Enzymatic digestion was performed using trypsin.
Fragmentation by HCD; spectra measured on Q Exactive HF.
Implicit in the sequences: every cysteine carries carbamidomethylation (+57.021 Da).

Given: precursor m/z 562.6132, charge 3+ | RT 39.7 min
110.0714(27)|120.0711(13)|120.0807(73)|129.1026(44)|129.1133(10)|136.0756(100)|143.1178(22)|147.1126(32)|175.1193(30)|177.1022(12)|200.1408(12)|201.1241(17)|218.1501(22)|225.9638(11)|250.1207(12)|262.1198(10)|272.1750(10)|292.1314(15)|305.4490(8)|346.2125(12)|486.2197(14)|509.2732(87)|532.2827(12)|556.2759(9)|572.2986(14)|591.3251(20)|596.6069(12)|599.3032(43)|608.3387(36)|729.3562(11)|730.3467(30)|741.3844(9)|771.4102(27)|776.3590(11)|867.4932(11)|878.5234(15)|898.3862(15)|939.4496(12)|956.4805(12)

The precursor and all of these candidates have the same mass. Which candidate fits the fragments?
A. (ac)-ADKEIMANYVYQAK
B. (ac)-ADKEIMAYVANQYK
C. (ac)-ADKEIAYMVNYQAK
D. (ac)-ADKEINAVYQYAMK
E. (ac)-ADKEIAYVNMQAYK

Choice A, (ac)-ADKEIMANYVYQAK.

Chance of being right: 0.99
Assigned peaks: y(1)-H2O = 129.1026 | Y immonium = 136.0756 | y(1) = 147.1126 | y(2)-H2O = 200.1408 | y(2)-NH3 = 201.1241 | y(2) = 218.1501 | YQ internal = 292.1314 | y(3) = 346.2125 | b(4) = 486.2197 | y(4) = 509.2732 | b(5) = 599.3032 | y(5) = 608.3387 | b(6) = 730.3467 | y(6) = 771.4102 | b(8)-NH3 = 898.3862 | y(8)-NH3 = 939.4496 | y(8) = 956.4805